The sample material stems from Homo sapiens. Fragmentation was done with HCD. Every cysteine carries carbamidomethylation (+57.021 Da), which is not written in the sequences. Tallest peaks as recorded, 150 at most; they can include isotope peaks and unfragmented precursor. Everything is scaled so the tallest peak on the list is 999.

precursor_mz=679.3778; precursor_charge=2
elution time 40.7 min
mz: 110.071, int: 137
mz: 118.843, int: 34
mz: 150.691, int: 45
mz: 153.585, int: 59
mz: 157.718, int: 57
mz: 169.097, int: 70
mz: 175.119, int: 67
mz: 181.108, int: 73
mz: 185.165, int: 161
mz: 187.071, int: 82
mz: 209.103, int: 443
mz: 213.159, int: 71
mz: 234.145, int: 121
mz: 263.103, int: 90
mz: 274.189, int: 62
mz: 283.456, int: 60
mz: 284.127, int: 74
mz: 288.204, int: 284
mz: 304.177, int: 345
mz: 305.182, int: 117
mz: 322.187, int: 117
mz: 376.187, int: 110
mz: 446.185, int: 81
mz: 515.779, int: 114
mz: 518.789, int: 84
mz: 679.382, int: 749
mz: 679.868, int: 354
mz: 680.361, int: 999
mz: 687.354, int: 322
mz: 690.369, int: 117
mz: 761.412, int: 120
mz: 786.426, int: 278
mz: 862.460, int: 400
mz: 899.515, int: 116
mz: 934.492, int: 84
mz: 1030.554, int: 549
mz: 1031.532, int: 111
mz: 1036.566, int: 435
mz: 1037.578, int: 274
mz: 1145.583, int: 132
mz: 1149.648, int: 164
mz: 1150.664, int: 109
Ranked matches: {"HAIHLVVFHER": "99%"}
Precursor mass error: -0.3 ppm | Matched intensity: 48% | Cleavages seen: 6 of 10 | Protein match: Ribitol-5-phosphate transferase FKTN (FKTN, O75072) | Residues: 169-179 | Species: Homo sapiens | Measured neutral mass: 1356.741 Da
Peak identities:
ion	m/z
y1	175.119
y5	687.354
y6	786.426
y7	899.515
y8	1036.566
y8²⁺	518.789
y9	1149.648
b2	209.103
b3	322.187
b3-H2O	304.177
a2	181.108
prec²⁺	679.382
int. LV-CO	185.165
int. LV	213.159
imm(H)	110.071
b3-H2O isotope	305.182
y8 isotope	1037.578